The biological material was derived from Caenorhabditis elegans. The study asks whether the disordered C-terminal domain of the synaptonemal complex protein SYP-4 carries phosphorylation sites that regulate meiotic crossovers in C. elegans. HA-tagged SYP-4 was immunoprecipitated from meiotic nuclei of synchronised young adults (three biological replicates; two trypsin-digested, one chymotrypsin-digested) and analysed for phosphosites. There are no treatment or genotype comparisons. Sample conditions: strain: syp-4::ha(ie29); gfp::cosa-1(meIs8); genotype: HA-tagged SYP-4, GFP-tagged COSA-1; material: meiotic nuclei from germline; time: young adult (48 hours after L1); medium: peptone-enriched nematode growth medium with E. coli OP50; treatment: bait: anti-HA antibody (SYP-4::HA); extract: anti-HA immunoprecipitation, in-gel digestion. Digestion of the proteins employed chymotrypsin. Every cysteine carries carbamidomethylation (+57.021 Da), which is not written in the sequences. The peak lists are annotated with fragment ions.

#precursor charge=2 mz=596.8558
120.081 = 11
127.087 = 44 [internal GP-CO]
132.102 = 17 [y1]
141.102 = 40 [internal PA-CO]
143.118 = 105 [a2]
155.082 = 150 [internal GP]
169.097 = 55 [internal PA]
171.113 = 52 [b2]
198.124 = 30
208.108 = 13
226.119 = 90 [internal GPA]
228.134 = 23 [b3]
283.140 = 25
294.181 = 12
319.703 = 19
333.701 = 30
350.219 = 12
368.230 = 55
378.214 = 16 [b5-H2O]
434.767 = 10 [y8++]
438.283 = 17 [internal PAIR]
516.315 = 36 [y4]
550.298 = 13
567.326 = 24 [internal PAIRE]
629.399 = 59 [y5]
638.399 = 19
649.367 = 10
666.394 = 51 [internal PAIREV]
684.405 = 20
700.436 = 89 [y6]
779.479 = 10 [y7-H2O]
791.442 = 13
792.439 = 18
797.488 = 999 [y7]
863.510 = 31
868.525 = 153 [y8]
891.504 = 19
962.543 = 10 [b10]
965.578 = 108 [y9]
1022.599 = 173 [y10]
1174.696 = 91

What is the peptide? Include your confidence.
GIGPAPAIREVL
Conf.: confident

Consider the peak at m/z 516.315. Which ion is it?
The m/z 516.315 peak is y4, meaning the last 4 residues (REVL), charge 1+.